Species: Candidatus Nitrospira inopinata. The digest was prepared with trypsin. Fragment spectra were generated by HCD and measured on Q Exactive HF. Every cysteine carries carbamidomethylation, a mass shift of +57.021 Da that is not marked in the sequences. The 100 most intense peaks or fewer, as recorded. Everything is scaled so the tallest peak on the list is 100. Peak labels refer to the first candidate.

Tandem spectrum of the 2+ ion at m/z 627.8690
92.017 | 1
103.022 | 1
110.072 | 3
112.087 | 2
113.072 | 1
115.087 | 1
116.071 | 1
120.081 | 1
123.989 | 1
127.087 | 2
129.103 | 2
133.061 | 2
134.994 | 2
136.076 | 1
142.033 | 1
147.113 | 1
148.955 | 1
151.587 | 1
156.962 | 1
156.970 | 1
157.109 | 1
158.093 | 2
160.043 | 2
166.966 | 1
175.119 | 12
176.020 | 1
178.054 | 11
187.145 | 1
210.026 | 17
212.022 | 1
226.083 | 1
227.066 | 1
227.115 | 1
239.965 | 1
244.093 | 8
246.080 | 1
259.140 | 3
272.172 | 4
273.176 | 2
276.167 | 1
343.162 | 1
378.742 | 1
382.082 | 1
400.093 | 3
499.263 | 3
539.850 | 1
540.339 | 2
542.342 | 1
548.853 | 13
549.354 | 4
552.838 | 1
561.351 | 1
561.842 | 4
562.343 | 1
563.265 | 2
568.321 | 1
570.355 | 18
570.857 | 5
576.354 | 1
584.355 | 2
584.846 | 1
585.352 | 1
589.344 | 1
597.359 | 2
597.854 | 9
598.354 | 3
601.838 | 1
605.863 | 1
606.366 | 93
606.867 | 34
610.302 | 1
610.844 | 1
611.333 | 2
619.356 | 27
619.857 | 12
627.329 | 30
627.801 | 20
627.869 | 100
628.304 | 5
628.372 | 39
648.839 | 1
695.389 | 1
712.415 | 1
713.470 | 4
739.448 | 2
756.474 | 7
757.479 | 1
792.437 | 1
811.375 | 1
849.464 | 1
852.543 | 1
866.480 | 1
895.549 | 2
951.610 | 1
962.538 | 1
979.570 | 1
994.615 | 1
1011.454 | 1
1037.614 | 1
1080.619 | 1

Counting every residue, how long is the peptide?
Residue count: 10.

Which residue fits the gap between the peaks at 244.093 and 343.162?
gap=99.069; residue=valine (V); residue mass=99.068

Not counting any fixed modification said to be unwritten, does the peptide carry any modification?
Yes; carbamylation on K7.

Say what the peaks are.
parent++ (627.87), parent++ iso1 (628.37), parent-NH3++ (619.36), y9++ (570.36), y1 (175.12), parent-NH3++ iso1 (619.86), b2 (244.09), y6 (756.47), y9++ iso1 (570.86), y9-NH3++ (561.84), b4 (499.26), y2-NH3 (259.14), immonium R-NH3 (112.09), y6-NH3 (739.45), y1-NH3 (158.09), y7-NH3 (895.55), y9-NH3++ iso1 (562.34), y8-NH3 (994.62), b6 (695.39), b3 (343.16), b7-NH3 (849.46), y6 iso1 (757.48), b7 (866.48), b8-NH3 (962.54), b9 (1080.62), b2-NH3 (227.07), y1-H2O (157.11), y2 (276.17), y6++ (378.74), y4-H2O (542.34), b2-H2O (226.08), b8 (979.57), y9-H2O++ (561.35)

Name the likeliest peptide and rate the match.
{"DQVRPVK[Carbamyl]ITR": "probable, 90%"}

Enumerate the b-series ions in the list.
b2, b3, b4, b6, b7, b8 and b9.

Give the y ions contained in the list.
y1, y2, y6 and y9.

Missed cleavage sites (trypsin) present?
No.

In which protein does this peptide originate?
Ribonuclease PH (rph, A0A0S4KVY6), residues 16 to 25.